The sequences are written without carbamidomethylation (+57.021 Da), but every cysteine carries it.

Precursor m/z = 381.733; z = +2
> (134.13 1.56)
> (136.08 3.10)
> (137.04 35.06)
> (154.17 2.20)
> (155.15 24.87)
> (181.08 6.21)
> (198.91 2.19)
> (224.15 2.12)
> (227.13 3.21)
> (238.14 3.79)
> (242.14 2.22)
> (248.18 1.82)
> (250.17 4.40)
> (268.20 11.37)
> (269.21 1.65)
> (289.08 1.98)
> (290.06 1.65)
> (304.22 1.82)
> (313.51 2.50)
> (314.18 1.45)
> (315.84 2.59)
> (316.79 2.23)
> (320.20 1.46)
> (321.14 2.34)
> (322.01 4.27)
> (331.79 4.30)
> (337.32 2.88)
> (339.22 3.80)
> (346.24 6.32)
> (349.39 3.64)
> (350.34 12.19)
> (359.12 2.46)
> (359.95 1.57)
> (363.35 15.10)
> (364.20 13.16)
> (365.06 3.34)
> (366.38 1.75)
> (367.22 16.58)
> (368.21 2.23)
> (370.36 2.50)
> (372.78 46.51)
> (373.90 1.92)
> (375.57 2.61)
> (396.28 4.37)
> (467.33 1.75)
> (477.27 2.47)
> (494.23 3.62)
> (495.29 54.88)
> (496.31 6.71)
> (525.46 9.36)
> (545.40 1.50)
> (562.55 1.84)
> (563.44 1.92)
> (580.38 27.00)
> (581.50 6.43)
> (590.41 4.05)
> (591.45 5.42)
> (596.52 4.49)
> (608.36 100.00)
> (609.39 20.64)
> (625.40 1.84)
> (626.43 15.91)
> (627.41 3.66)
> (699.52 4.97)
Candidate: AR[Label:13C(6)15N(4)]GEAIK[Label:13C(6)15N(2)], probability 95%
PTMs: a heavy SILAC label on R2 and a heavy SILAC label on K7
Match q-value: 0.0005
Protein match: Ribonucleoside-diphosphate reductase (nrdE, A0A0H3KF30)
Location: 226-232
Species: Staphylococcus aureus
Observed mass: 761.451 Da
Matched peaks: b6 at 608.36 | b5 at 495.29 | parent-H2O++ at 372.78 | y1-H2O at 137.04 | a6 at 580.38 | y1 at 155.15 | b6 iso1 at 609.39 | y2 at 268.20 | y5 at 525.46 | b5 iso1 at 496.31 | y6++ at 346.24 | y2-H2O at 250.17 | a4 at 396.28 | b6-H2O at 590.41 | y3 at 339.22 | b2 at 238.14 | b5-H2O at 477.27

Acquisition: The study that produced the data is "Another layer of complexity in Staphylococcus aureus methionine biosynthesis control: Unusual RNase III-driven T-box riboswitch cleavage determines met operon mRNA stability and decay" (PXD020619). Source species: Staphylococcus aureus subsp. aureus str. Newman. Protein cleavage by trypsin. Peptides were fragmented with CID. Fragments were measured at unit resolution, so match them within 0.5 m/z.